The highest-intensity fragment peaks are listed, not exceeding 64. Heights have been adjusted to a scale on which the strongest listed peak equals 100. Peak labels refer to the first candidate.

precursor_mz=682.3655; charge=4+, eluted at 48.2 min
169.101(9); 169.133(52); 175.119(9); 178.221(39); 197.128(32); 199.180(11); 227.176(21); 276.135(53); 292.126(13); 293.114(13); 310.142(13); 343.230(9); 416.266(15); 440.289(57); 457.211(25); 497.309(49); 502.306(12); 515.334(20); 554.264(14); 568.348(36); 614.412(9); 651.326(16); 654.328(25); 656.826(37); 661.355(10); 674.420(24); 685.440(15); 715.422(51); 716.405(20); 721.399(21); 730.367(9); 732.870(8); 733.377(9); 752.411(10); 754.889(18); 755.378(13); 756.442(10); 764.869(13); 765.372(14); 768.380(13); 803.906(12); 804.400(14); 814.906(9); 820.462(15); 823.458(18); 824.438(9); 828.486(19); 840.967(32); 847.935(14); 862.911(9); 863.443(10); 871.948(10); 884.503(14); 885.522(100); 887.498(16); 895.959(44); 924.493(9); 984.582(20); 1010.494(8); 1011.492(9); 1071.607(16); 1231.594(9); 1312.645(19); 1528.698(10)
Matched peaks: 169.133 = a2, 197.128 = b2, 276.135 = FAG internal, 343.230 = y3, 440.289 = y4, 497.309 = y5, 568.348 = y6, 715.422 = y7, 754.889 = b16(2+), 803.906 = y16(2+), 804.400 = y16(2+) isotope, 828.486 = y8, 862.911 = b18-18(2+), 871.948 = b18(2+), 885.522 = y9, 984.582 = y10, 1071.607 = y11
First choice: PVPAGTKPTVATGSEDFSVGLFAGPPVK
Est. probability: 90%
PTMs: none; Chemical formula: C125H196N30O38; Intensity explained: 43%; Bond coverage: 12 of 27; Neutral mass: 2725.433 Da; Order not shown by the fragments: P1-V2, P3-T12, G13-D16, P26-K28

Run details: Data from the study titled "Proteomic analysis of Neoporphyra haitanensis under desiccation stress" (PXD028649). Organism: Pyropia haitanensis. Sample conditions: material: thalli; treatment: desiccation to 5% relative water content. Protease used: trypsin. Instrument used: Orbitrap Fusion Lumos. Fragmentation used: HCD.